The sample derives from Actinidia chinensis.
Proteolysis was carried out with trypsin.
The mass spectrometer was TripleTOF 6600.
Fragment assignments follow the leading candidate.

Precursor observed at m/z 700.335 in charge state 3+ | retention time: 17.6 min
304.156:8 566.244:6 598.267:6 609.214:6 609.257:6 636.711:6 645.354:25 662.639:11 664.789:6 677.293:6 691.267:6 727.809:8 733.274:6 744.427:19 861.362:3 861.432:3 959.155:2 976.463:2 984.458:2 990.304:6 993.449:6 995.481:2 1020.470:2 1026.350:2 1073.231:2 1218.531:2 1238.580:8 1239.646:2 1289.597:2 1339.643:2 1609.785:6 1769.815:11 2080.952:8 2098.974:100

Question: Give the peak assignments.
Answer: 304.156 y2 +ER; 645.354 y5 +IVE; 744.427 y6 +V; 1609.785 y13; 1769.815 y14 +C[+57.0215]; 993.449 y16²⁺ +SE; 662.639 y16³⁺; 733.274 b6; 861.362 b7 +K; 727.809 b12²⁺; 984.458 y16-H2O²⁺; 2098.974 precursor

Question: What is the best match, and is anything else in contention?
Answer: ISEC[+57.0215]NEKENNHVIVEER
Confidence in the match: 99%